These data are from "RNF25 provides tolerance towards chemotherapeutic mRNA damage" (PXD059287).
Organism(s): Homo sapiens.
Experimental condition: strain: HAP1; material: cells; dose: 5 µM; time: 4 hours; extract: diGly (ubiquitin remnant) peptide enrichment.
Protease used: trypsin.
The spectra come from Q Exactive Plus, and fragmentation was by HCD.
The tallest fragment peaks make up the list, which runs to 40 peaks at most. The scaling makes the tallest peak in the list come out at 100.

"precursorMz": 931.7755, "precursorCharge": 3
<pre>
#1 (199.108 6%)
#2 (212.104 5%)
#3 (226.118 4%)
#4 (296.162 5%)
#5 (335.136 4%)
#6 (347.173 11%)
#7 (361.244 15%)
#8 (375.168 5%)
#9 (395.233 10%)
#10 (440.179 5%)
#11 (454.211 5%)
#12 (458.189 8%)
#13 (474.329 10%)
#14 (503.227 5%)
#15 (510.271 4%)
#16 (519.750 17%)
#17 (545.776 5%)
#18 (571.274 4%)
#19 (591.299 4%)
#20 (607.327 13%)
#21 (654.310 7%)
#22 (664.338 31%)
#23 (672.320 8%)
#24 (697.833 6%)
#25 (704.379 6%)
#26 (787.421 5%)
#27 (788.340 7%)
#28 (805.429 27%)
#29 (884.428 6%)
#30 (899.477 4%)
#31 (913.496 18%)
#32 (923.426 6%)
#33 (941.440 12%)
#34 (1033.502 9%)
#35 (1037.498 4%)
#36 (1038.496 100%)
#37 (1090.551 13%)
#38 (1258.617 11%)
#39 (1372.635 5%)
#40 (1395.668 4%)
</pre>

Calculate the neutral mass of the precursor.
Multiplying (m/z − 1.00728) by 3 gives a neutral mass of 2792.305 Da.

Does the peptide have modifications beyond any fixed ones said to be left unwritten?
Yes, the peptide has a heavy SILAC label on R27.

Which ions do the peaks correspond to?
y3 (395.233); y4 (510.271); y6 (664.338); y8 (884.428); y9 (941.440); y10 (1038.496); y10^2 (519.750); y13 (1372.635); b2 (199.108); b3 (296.162); b8 (805.429); b10 (1033.502); b11 (1090.551); b13 (1258.617); y9-18 (923.426); b8-18 (787.421); int(PGG) (212.104); int(GPA) (226.118); int(YNG) (335.136); int(GYPG) (375.168); int(PMGPA) (454.211); int(PAYNG) (503.227); int(PPPPAM) (591.299); int(PPPAMI) (607.327)

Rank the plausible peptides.
TPPPPAMIPMGPAYNGYPGGYPGDVDR[Label:13C(6)]
Probability correct: 0.99

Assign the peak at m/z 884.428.
Peak m/z 884.428 -> y8: the last 8 residues (GYPGDVDR), charge 1+.

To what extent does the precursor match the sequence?
The calculated value is m/z 931.7751, and the resulting error is +0.5 ppm.

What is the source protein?
Lipolysis-stimulated lipoprotein receptor (LSR, Q86X29), residues 336 to 362.